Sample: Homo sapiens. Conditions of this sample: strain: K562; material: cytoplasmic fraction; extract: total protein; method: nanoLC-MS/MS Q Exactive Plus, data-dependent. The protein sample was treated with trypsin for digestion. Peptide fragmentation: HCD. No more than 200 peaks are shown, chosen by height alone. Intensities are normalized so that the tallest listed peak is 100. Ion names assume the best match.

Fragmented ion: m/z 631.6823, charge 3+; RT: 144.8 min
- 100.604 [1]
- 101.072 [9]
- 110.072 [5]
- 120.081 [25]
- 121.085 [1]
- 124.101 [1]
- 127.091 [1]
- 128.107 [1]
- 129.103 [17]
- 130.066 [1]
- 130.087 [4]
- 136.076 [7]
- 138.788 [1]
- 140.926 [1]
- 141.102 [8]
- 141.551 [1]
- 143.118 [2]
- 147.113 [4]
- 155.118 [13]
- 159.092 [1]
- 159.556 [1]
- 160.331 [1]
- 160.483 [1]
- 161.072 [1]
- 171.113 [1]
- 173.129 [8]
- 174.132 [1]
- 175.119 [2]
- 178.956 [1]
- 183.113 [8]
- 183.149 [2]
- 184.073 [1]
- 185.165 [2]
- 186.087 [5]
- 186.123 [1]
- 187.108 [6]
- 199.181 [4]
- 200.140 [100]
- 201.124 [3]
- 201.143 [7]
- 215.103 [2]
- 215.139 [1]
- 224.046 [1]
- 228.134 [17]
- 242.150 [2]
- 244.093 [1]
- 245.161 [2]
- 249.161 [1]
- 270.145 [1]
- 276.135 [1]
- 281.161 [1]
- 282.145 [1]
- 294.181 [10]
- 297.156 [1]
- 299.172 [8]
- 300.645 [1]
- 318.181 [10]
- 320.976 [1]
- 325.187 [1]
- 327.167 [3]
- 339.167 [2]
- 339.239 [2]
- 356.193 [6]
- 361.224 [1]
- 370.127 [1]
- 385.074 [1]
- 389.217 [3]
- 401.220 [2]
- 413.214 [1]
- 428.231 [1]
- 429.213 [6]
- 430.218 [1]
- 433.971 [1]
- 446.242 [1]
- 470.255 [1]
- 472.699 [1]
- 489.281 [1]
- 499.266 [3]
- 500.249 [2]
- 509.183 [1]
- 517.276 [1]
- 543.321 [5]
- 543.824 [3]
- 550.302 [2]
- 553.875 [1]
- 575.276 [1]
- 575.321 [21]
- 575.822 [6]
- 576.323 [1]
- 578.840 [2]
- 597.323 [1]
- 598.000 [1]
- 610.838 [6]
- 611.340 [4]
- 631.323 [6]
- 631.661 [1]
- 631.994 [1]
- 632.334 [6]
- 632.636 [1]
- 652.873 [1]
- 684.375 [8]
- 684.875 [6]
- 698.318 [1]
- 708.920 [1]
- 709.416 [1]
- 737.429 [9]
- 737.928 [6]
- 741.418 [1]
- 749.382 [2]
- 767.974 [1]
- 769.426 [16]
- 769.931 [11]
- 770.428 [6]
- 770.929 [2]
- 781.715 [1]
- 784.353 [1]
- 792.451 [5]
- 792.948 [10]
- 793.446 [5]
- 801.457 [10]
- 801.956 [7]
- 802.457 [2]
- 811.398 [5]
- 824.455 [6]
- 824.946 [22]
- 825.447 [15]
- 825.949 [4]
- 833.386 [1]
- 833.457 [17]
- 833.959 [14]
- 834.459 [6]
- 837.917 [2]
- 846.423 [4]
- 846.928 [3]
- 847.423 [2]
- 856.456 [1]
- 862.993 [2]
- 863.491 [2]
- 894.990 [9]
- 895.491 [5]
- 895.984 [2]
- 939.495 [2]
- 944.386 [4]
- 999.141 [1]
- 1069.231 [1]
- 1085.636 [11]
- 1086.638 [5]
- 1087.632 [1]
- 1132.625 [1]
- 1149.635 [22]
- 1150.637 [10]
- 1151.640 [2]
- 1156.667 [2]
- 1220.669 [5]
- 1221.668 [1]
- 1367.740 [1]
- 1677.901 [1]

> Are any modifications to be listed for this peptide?
Yes, it bears oxidation on M13.

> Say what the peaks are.
147.113 is y1 +K; 294.181 is y2 +F; 698.318 is y5 +QM(ox)E; 811.398 is y6 +L; 939.495 is y7 +K; 470.255 is y7++; 1149.635 is y9 +PL; 575.321 is y9++; 1220.669 is y10 +A; 610.838 is y10++; 1367.740 is y11 +F; 684.375 is y11++; 769.426 is y13++ +GL; 833.457 is y14++ +Q; 228.134 is b2 +NI; 356.193 is b3 +Q; 413.214 is b4 +G; 129.103 is y1-H2O; 130.087 is y1-NH3; 1085.636 is y9-CH4SO; 543.321 is y9-CH4SO++; 1156.667 is y10-CH4SO; 578.840 is y10-CH4SO++; 737.429 is y13-CH4SO++; 801.457 is y14-CH4SO++; 824.455 is y14-H2O++; 824.946 is y14-NH3++; 339.167 is b3-NH3; 200.140 is a2; 143.118 is int. GL-CO; 171.113 is int. GL; 186.087 is int. QG; 242.150 is int. IQ; 299.172 is int. IQG; 318.181 is int. GLF; 339.239 is int. PLK; 389.217 is int. GLFA; 446.242 is int. QGLF; 101.072 is immonium Q; 120.081 is immonium F; 121.085 is immonium F M+1; 201.143 is a2 M+1; 543.824 is y9-CH4SO++ M+1; 575.822 is y9++ M+1; 576.323 is y9++ M+2; 611.340 is y10++ M+1; 684.875 is y11++ M+1; 737.928 is y13-CH4SO++ M+1; 769.931 is y13++ M+1; 770.428 is y13++ M+2; 770.929 is y13++ M+3; 801.956 is y14-CH4SO++ M+1; 802.457 is y14-CH4SO++ M+2; 825.447 is y14-NH3++ M+1; 825.949 is y14-NH3++ M+2; 833.959 is y14++ M+1; 834.459 is y14++ M+2; 1086.638 is y9-CH4SO M+1; 1087.632 is y9-CH4SO M+2; 1150.637 is y9 M+1; 1151.640 is y9 M+2; 1221.668 is y10 M+1

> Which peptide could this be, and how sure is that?
NIQGLFAPLKLQM(ox)EFK
Estimated confidence: near certain, 99%
Alternative assignments: none

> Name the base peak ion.
The peak at m/z 200.140 comes from a2, that is, the first 2 residues (NI), charge 1+, minus CO.